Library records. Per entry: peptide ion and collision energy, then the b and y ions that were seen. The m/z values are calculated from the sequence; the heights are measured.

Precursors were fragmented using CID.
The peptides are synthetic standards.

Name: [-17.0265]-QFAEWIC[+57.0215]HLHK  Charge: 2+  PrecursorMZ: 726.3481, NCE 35
  259.108 30 "b2+"
  284.172 110 "y2+"
  330.145 140 "b3+"
  347.676 20 "y5++"
  397.256 100 "y3+"
  404.218 10 "y6++"
  459.187 400 "b4+"
  497.258 240 "y7++"
  528.224 30 "b8++"
  534.315 210 "y4+"
  561.779 140 "y8++"
  597.298 150 "y9++"
  645.267 669 "b5+"
  653.295 350 "b10++"
  670.832 40 "y10++"
  694.345 999 "y5+"
  758.351 130 "b6+"
  807.429 739 "y6+"
  918.381 30 "b7+"
  993.509 460 "y7+"
  1055.440 160 "b8+"
  1122.551 30 "y8+"
  1168.524 350 "b9+"
  1305.583 260 "b10+"

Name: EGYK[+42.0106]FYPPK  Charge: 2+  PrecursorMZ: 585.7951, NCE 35
  244.166 80 "y2+"
  341.218 999 "y3+"
  411.231 10 "y6++"
  492.763 50 "y7++"
  504.282 200 "y4+"
  520.240 20 "b4+"
  521.274 10 "y8++"
  651.350 260 "y5+"
  667.309 10 "b5+"
  821.456 40 "y6+"
  830.372 140 "b6+"
  927.425 20 "b7+"

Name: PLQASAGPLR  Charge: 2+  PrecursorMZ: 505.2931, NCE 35
  175.119 60 "y1+"
  211.144 300 "b2+"
  288.203 20 "y2+"
  339.203 460 "b3+"
  385.256 140 "y3+"
  400.225 110 "y8++"
  410.240 250 "b4+"
  442.277 569 "y4+"
  456.767 90 "y9++"
  497.272 400 "b5+"
  513.314 280 "y5+"
  568.309 110 "b6+"
  600.346 559 "y6+"
  625.330 50 "b7+"
  671.383 779 "y7+"
  799.442 999 "y8+"
  835.467 40 "b9+"
  912.526 60 "y9+"

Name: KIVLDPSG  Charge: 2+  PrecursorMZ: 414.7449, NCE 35
  163.071 40 "y2+"
  227.673 20 "b4++"
  242.186 160 "b2+"
  260.124 809 "y3+"
  285.186 10 "b5++"
  333.713 80 "b6++"
  341.255 440 "b3+"
  375.151 909 "y4+"
  377.229 999 "b7++"
  454.339 889 "b4+"
  488.235 320 "y5+"
  569.366 839 "b5+"
  587.304 160 "y6+"
  666.419 80 "b6+"
  700.388 10 "y7+"
  753.451 130 "b7+"

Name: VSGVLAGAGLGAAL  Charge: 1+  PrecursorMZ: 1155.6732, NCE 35
  456.282 10 "b5+"
  501.303 20 "y6+"
  527.319 10 "b6+"
  572.340 20 "y7+"
  584.340 10 "b7+"
  629.362 160 "y8+"
  655.377 130 "b8+"
  700.399 110 "y9+"
  712.399 130 "b9+"
  813.483 120 "y10+"
  825.483 300 "b10+"
  882.504 150 "b11+"
  953.541 689 "b12+"
  969.573 50 "y12+"
  1024.579 999 "b13+"
  1056.605 30 "y13+"

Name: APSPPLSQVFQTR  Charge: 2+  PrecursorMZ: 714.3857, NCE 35
  404.225 20 "y3+"
  538.298 40 "y9++"
  551.294 50 "y4+"
  563.319 20 "b6+"
  586.825 999 "y10++"
  630.341 150 "y11++"
  650.362 40 "y5+"
  678.867 60 "y12++"
  778.409 40 "b8+"
  865.453 70 "y7+"
  877.478 20 "b9+"
  978.537 30 "y8+"
  1075.589 110 "y9+"
  1172.642 60 "y10+"
  1259.674 50 "y11+"

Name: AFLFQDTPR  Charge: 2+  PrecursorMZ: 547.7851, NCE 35
  175.119 21 "y1+"
  219.113 381 "b2+"
  272.172 288 "y2+"
  308.656 21 "y5++"
  332.197 360 "b3+"
  373.219 185 "y3+"
  382.190 41 "y6++"
  438.732 669 "y7++"
  479.265 175 "b4+"
  488.246 360 "y4+"
  512.267 82 "y8++"
  607.324 134 "b5+"
  616.305 628 "y5+"
  722.351 155 "b6+"
  763.373 999 "y6+"
  823.398 216 "b7+"
  876.457 628 "y7+"

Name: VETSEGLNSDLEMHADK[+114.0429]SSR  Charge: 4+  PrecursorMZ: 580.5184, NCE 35
  229.118 90 "b2+"
  296.164 10 "y4++"
  330.166 20 "b3+"
  349.183 20 "y3+"
  389.196 10 "y6++"
  429.875 40 "y10+++"
  457.726 30 "y7++"
  468.217 20 "y11+++"
  497.228 70 "y12+++"
  523.246 130 "y8++"
  535.242 170 "y13+++"
  546.241 20 "b5+"
  587.767 50 "y9++"
  591.321 10 "y4+"
  591.944 40 "y15+++"
  603.262 60 "b6+"
  634.959 20 "y16+++"
  644.309 130 "y10++"
  657.630 10 "b17+++"
  663.969 70 "y17+++"
  686.641 40 "b18+++"
  697.652 999 "y18+++"
  701.823 120 "y11++"
  706.348 100 "y5+"
  716.346 60 "b7+"
  740.666 60 "y19+++"
  745.339 180 "y12++"
  771.841 30 "b14++"
  777.385 20 "y6+"
  802.360 230 "y13++"
  830.389 20 "b8+"
  858.902 10 "y14++"
  887.413 30 "y15++"
  951.934 30 "y16++"
  1032.448 10 "b10+"

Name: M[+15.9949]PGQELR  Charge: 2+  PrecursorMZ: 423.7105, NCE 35
  175.119 150 "y1+"
  245.095 390 "b2+"
  288.203 509 "y2+"
  302.117 80 "b3+"
  350.193 180 "y6++"
  417.246 210 "y3+"
  430.175 10 "b4+"
  545.304 200 "y4+"
  559.218 100 "b5+"
  602.326 999 "y5+"
  672.302 60 "b6+"
  699.378 220 "y6+"